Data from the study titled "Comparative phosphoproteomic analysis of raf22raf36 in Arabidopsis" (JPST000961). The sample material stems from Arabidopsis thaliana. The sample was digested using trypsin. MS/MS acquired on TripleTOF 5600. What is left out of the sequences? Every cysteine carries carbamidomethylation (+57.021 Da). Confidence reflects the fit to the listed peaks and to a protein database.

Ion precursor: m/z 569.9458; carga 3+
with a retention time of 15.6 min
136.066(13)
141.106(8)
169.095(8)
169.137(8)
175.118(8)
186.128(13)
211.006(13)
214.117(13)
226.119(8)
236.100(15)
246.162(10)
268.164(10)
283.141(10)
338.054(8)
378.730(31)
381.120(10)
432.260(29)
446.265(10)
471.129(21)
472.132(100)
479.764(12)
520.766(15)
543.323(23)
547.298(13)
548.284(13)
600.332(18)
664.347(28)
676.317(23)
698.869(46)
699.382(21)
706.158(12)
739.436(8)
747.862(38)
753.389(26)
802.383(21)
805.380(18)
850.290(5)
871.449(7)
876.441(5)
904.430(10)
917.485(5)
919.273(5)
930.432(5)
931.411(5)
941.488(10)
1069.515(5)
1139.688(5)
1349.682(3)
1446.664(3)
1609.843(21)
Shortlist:
* NVS[Phospho]GALQSDGRPVATR: near certain
Mods: phosphorylation on S3 | Molecular formula: C66H115N24O27P | Calculated mass: 1706.8101 Da | Precursor error: +3.2 ppm | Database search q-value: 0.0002 | Observed mass: 1706.816 Da
Ions assigned: y1 (175.118) | y4 (446.265) | y5 (543.323) | y7++ (378.730) | y9++ (479.764) | y11++ (600.332) | y13++ (664.347) | y14++ (747.862) | b2 (214.117) | b3 (381.120) | y7-NH3 (739.436) | y9-NH3 (941.488) | y14-H3PO4++ (698.869) | b3-H3PO4 (283.141) | PVA internal (268.164)